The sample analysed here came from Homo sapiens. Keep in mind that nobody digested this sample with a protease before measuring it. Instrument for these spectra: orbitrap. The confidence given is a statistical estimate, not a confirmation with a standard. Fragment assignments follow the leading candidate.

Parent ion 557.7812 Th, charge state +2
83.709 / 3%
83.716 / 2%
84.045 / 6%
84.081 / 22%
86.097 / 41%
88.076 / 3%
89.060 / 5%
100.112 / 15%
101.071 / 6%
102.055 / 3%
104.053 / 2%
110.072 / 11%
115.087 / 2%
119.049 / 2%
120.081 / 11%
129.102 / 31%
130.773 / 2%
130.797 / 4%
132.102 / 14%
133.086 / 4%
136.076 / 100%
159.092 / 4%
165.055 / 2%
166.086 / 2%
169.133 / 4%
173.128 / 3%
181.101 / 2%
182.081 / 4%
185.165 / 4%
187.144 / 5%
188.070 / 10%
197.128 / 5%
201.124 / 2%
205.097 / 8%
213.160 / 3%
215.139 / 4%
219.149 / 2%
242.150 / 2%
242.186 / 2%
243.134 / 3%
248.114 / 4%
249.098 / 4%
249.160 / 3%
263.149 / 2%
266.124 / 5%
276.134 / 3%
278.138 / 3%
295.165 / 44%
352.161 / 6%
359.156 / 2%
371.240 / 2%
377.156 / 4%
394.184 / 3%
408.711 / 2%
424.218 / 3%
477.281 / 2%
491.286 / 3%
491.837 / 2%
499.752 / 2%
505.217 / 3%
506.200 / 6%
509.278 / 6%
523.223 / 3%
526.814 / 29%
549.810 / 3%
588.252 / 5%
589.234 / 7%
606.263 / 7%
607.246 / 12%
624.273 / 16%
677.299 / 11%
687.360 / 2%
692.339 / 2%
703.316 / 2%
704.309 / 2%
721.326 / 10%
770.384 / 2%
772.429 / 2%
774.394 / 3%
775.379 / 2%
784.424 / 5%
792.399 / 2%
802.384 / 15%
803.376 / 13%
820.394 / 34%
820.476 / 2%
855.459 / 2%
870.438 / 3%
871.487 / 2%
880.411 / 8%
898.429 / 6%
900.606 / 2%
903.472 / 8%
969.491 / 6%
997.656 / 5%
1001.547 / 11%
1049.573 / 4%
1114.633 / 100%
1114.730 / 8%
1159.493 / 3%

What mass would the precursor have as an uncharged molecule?
1113.548 Da, which is the difference m/z − 1.00728 multiplied by 2.

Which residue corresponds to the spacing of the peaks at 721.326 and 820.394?
Spacing 99.068 -> valine (V), residue mass 99.068.

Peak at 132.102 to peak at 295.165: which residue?
The step is 163.063; tyrosine (Y) has residue mass 163.063 and matches it.

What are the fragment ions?
132.102 = y1 +L, 295.165 = y2 +Y, 491.286 = y4 +PV, 266.124 = b2 +QH, 394.184 = b3 +Q, 523.223 = b4 +E, 624.273 = b5 +T, 721.326 = b6 +P, 820.394 = b7 +V, 248.114 = b2-18, 249.098 = b2-17, 377.156 = b3-17, 505.217 = b4-18, 506.200 = b4-17, 606.263 = b5-18, 607.246 = b5-17, 703.316 = b6-18, 352.161 = b6-18^2, 802.384 = b7-18, 101.071 = a1, 792.399 = a7, 169.133 = internal-PV-28, 197.128 = internal-PV, 359.156 = internal-QET, 84.045 = imm E-18, 86.097 = imm L/I, 102.055 = imm E, 110.072 = imm H, 136.076 = imm Y

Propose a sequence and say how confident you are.
QHQETPVYL
How sure: almost certain, 99%

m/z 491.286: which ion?
m/z 491.286 = y4; the last 4 residues (PVYL), charge 1+.

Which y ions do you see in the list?
y1, y2 and y4.

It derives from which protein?
Ectonucleoside triphosphate diphosphohydrolase 1 (ENTPD1, P49961), residues 120 to 128.

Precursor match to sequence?
The theoretical m/z is 557.7800, which gives an error of +2.1 ppm.